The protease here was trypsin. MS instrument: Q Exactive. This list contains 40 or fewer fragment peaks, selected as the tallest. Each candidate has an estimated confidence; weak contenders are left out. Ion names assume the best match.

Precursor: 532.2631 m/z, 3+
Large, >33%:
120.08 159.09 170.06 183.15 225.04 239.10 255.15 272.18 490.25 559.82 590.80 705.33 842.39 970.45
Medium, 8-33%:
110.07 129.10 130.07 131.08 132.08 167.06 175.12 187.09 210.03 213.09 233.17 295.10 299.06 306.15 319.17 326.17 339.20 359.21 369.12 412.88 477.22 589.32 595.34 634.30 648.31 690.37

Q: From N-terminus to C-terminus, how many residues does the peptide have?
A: 13 amino acid residues.

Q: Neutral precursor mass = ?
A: 1593.767 Da [(m/z − 1.00728) × 3].

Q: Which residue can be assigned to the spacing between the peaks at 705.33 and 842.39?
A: With a residue mass of 137.06, histidine (H) matches the gap of 137.06.

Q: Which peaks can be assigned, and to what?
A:
y1+ +R	175.12
y3+ +GS	319.17
y5+ +WE	634.30
y6+ +A	705.33
y7+ +H	842.39
y8+ +Q	970.45
y10++ +PI	590.80
y11++ +D	648.31
y8-NH3++	477.22
a2+	272.18
DP internal	213.09
IDP internal	326.17
PIQ internal	339.20
immonium H	110.07
immonium W	159.09

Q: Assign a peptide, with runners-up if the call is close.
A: WIDPIQHAWEGSR (99%)

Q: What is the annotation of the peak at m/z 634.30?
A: At m/z 634.30 the ion is y5+, which denotes the last 5 residues (WEGSR), charge 1+.

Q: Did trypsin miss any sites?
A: Missed cleavages: none.